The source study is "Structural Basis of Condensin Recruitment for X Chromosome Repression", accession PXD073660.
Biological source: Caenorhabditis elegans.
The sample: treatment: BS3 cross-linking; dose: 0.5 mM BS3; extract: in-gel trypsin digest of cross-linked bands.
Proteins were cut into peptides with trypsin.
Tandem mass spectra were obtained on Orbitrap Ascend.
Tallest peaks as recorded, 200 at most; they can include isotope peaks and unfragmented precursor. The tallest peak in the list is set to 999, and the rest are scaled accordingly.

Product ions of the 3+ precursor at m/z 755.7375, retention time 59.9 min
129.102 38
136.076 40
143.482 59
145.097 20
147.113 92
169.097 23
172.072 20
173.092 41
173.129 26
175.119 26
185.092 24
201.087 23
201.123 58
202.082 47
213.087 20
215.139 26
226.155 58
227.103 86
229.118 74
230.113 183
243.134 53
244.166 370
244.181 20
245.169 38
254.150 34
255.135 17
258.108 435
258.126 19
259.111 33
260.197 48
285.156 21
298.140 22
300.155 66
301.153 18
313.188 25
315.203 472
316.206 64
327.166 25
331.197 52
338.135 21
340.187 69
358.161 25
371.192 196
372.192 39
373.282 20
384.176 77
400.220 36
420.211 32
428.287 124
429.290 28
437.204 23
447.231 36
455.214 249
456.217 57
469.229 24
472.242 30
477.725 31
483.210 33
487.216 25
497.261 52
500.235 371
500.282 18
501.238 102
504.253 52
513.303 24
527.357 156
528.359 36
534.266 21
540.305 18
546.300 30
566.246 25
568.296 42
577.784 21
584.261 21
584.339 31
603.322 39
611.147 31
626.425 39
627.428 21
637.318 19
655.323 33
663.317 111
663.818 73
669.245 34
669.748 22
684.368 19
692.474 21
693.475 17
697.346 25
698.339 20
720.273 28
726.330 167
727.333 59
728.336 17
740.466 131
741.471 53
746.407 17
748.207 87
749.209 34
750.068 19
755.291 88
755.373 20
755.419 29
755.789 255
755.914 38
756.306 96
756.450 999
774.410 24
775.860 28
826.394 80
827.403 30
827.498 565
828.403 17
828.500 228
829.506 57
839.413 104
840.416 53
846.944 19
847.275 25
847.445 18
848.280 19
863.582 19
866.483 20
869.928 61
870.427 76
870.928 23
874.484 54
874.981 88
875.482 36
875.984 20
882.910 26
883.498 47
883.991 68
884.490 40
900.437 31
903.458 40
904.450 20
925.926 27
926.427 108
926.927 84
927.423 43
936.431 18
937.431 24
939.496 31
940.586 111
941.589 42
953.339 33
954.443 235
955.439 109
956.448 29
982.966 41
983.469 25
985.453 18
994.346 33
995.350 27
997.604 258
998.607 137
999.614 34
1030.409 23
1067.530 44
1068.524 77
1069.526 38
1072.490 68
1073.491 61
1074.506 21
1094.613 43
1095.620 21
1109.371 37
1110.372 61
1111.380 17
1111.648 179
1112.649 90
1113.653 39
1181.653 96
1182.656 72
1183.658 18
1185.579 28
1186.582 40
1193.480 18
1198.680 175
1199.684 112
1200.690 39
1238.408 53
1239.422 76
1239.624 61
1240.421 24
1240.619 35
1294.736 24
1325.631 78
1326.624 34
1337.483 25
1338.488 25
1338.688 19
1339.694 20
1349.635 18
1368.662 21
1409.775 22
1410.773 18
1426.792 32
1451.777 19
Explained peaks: 129.102 = y1-H2O; 147.113 = y1; 169.097 = internal AP; 172.072 = internal NG; 173.129 = internal LS-CO; 201.123 = internal LS; 202.082 = internal SN; 215.139 = internal IE-CO; 226.155 = y2-H2O; 227.103 = internal EP; 229.118 = internal ID; 230.113 = a2; 243.134 = internal IE; 244.166 = y2; 245.169 = y2 M+1; 258.108 = b2; 259.111 = b2 M+1; 285.156 = internal NGL; 300.155 = internal E(+57.02)I; 301.153 = internal SNV; 313.188 = internal NVV; 315.203 = y3; 316.206 = y3 M+1; 340.187 = internal IEP; 358.161 = internal EID; 371.192 = b3; 372.192 = b3 M+1; 400.220 = internal SNVV; 428.287 = y4; 429.290 = y4 M+1; 455.214 = internal PEID; 456.217 = internal PEID M+1; 469.229 = internal IEPE; 472.242 = a4; 500.235 = b4; 501.238 = b4 M+1; 527.357 = y5; 528.359 = y5 M+1; 568.296 = internal PEIDL; 626.425 = y6; 627.428 = y6 M+1; 698.339 = a6; 726.330 = b6; 727.333 = b6 M+1; 728.336 = b6 M+2; 740.466 = y7; 741.471 = y7 M+1; 750.068 = parent-NH3 3+; 827.498 = y8; 828.500 = y8 M+1; 829.506 = y8 M+2; 839.413 = b7; 840.416 = b7 M+1; 874.484 = y17-H2O 2+; 874.981 = y17-NH3 2+; 875.482 = y17-NH3 2+ M+1; 875.984 = y17-NH3 2+ M+2; 936.431 = b8-H2O; 939.496 = y18-NH3 2+; 940.586 = y9; 941.589 = y9 M+1; 954.443 = b8; 955.439 = b8 M+1; 956.448 = b8 M+2; 997.604 = y10; 998.607 = y10 M+1; 999.614 = y10 M+2; 1067.530 = b9; 1094.613 = y11-NH3; 1095.620 = y11-NH3 M+1; 1111.648 = y11; 1112.649 = y11 M+1; 1113.653 = y11 M+2; 1181.653 = y12-NH3; 1182.656 = y12-NH3 M+1; 1183.658 = y12-NH3 M+2; 1198.680 = y12; 1199.684 = y12 M+1; 1200.690 = y12 M+2; 1294.736 = y13-NH3; 1325.631 = b12; 1326.624 = b12 M+1; 1409.775 = y14-NH3; 1410.773 = y14-NH3 M+1; 1426.792 = y14
Sequence: AE(+57.02)IEPEIDLSNGLSNVVIAPK [55%]; (+57.02)-AEIEPEIDLSNGLSNVVIAPK [15%]; none of these [30%]
These differ only in where the modification sits.
Precursor neutral mass: 2264.191 Da